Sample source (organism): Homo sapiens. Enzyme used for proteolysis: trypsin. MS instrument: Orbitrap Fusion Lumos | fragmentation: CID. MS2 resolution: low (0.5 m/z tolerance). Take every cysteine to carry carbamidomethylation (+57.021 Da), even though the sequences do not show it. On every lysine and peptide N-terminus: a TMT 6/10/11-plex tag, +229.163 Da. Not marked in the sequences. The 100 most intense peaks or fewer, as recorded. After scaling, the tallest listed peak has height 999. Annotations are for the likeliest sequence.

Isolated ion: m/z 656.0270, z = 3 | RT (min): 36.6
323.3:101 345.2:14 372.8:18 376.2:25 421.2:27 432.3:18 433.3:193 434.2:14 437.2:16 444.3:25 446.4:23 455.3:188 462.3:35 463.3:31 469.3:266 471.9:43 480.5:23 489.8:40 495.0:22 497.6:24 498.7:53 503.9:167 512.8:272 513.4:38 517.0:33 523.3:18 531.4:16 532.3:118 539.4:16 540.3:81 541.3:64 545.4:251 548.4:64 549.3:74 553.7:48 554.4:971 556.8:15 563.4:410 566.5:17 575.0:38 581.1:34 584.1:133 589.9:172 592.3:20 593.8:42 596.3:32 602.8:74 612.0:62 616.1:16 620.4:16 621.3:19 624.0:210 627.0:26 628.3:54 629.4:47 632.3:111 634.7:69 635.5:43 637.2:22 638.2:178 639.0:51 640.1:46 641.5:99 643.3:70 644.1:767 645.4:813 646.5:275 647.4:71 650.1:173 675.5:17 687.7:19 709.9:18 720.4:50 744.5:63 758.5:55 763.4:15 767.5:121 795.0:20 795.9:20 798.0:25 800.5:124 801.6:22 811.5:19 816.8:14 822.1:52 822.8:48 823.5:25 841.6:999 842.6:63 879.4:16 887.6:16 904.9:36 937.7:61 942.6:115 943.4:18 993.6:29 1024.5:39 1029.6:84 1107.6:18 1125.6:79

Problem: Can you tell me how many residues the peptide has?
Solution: Number of residues: 15.

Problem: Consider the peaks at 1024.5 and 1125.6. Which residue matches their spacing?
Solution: The residue mass of threonine (T) is 101.0, which matches the gap of 101.1.

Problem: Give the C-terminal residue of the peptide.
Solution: It is lysine (K).

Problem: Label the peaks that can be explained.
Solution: 433.3 = y2; 548.4 = y3; 645.4 = y4; 323.3 = y4(2+); 744.5 = y5; 841.6 = y6; 942.6 = y7; 471.9 = y7(2+); 1029.6 = y8; 584.1 = y9(2+); 444.3 = b2; 545.4 = b3; 800.5 = b6; 937.7 = b7; 469.3 = b7(2+); 1024.5 = b8; 512.8 = b8(2+); 1125.6 = b9; 563.4 = b9(2+); 767.5 = b13(2+); 503.9 = b8-18(2+); 554.4 = b9-18(2+); 650.1 = prec-18(3+); 434.2 = y2 M+1; 801.6 = b6 M+1; 842.6 = y6 M+1; 943.4 = y7 M+1

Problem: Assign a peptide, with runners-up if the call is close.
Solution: DVTTPGHSTPVPDGK
Est. probability: 99%

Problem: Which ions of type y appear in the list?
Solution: y2, y3, y4, y5, y6, y7, y8 and y9.

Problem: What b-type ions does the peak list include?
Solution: b2, b3, b6, b7, b8, b9 and b13.